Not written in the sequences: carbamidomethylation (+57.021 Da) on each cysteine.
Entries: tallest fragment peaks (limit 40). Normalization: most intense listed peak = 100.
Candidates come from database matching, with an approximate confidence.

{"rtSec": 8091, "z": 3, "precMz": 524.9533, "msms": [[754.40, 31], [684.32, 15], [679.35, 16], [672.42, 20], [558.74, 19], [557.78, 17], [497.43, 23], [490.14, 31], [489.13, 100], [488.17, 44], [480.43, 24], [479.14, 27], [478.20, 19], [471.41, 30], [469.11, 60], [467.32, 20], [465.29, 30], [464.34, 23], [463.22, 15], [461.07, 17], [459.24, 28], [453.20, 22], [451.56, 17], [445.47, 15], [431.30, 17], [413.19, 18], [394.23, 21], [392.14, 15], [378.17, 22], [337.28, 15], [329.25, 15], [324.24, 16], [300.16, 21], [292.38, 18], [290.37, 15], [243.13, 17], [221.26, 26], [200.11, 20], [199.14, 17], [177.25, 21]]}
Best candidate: DAIMPLLFNVLQQA (prob. 90%)
Mods: none
Precursor mass error: -0.1 ppm
Matched intensity: 20%
Bond coverage: 5 of 13
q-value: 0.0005
Precursor neutral mass: 1571.838 Da
Order taken from the database: D1-I3, P5-L7, N9-V10, L11-A14
What each peak is: y2-H2O 200.11, b3 300.16, b7^2+ 378.17, b4-H2O 413.19, b4 431.30, y4 459.24, b10^2+ 557.78, y6 672.42, b7 754.40

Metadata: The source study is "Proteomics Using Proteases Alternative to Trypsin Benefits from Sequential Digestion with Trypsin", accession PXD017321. The sample material stems from Schizosaccharomyces pombe OY26. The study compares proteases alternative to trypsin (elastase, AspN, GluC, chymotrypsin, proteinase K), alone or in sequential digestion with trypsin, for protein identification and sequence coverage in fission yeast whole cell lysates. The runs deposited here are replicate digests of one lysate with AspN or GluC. Sample details: strain: oy26; material: whole cell lysate; extract: in-gel digest with AspN. The peptides result from digestion with Asp-N. Acquisition details: instrument LTQ Orbitrap Elite, fragmentation CID. Fragment tolerance: 0.5 m/z.